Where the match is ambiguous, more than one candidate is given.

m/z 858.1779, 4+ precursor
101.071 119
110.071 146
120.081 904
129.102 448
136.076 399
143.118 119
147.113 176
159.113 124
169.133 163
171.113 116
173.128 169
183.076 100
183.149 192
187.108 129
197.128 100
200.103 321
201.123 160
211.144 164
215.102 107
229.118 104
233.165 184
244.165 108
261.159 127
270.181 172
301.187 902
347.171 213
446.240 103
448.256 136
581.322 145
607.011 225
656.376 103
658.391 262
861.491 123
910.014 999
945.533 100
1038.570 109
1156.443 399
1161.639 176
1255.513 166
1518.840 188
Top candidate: IFGEDDNYSDVVDAAPPTRPGAGAGSVLPLFPGK, 0.90
Intensity explained: 71%
Neutral mass: 3428.682 Da
Residues the ladder does not order: I1-F2, G3-D10, D13-A14, P17-L28, P29-L30, P32-G33
Identified fragments:
  120.081 F immonium
  129.102 y1-H2O
  136.076 Y immonium
  147.113 y1
  183.149 int. LP-CO
  187.108 y2-NH3
  200.103 int. AGA
  211.144 int. LP
  215.102 int. DV
  233.165 a2
  261.159 b2
  301.187 y3
  448.256 y4
  607.011 y19+++
  658.391 y6
  861.491 y18++
  910.014 y19++
  945.533 y20++
  1038.570 y22++
  1156.443 b10
  1255.513 b11

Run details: Digestion: trypsin. The mass spectrometer was Q Exactive HF-X.